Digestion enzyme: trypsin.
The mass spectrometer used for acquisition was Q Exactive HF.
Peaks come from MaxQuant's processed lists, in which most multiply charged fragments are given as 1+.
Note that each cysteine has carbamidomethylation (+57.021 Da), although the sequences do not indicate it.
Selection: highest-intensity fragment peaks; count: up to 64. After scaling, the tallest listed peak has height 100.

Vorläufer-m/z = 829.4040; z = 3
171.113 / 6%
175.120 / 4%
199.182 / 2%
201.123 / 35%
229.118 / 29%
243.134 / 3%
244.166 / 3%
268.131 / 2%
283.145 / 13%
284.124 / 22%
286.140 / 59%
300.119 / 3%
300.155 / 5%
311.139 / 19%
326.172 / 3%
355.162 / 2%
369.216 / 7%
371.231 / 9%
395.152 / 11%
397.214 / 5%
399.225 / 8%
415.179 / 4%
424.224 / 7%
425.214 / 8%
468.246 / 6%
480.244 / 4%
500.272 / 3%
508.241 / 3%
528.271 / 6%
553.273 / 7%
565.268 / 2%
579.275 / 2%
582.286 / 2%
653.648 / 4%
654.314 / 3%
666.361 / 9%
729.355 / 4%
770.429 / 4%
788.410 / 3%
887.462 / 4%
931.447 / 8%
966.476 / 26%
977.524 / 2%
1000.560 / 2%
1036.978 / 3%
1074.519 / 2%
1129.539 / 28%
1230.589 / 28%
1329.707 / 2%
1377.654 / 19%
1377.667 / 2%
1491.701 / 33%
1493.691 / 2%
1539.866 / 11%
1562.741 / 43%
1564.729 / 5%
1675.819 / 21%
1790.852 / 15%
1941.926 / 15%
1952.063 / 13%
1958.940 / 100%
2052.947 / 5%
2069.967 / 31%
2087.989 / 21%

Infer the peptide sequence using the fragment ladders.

The neutral mass is 2485.190 Da for the 3+ precursor at m/z 829.4040.

y ladder, starting at 19.018 for water plus a proton, read from the C-terminus:
y1 175.120: +156.102 = R
y3 425.214: +250.094 = a gap (could be S + Y, in either order)
y4 553.273: +128.059 = Q
y5 666.361: +113.088 = L/I
y7 966.476: +300.115 = a gap (could be H + Y, or N + W, in either order)
y8 1129.539: +163.063 = Y
y9 1230.589: +101.050 = T
y10 1377.654: +147.065 = F
y11 1491.701: +114.047 = N
y12 1562.741: +71.040 = A
y13 1675.819: +113.078 = L/I
y14 1790.852: +115.033 = D
y16 1958.940: +168.088 = a gap (could be A + P, in either order)
y17 2087.989: +129.049 = E
Delta mass, final y ion to intact peptide (MH+): 398.21 = an unassigned stretch

Starting from a proton (1.007), the b series reads from the N-terminus:
b2 229.118: +228.111 = a gap (could be D + L/I, or E + V, or M + P, in either order)
b3 286.140: +57.022 = G
b4 399.225: +113.085 = L/I
b5 528.271: +129.046 = E

The steps fix (228.111 Da)GLE(168.088 Da)DLANFTY(300.115 Da)LQ(250.094 Da)R, where a mass stands for residues that they leave open. L is written for L/I.

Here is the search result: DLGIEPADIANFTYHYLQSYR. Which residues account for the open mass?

DL accounts for the 228.111 gap (calc. 228.111).
PA accounts for the 168.088 gap (calc. 168.090).
HY accounts for the 300.115 gap (calc. 300.122).
SY accounts for the 250.094 gap (calc. 250.095).
The peptide's calculated mass is 2485.191 Da.

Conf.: confident, 99%
Annotated peaks: 175.120 is y1, 425.214 is y3, 553.273 is y4, 666.361 is y5, 966.476 is y7, 1129.539 is y8, 565.268 is y8++, 1230.589 is y9, 1377.654 is y10, 1491.701 is y11, 1562.741 is y12, 1675.819 is y13, 1790.852 is y14, 931.447 is y15++, 1958.940 is y16, 2087.989 is y17, 229.118 is b2, 286.140 is b3, 399.225 is b4, 528.271 is b5, 1941.926 is y16-NH3, 2069.967 is y17-H2O, 268.131 is b3-H2O, 201.123 is a2, 371.231 is a4, 500.272 is a5, 171.113 is internal LG, 243.134 is internal IE, 284.124 is internal PAD, 300.155 is internal GIE, 468.246 is internal PADIA, 582.286 is internal PADIAN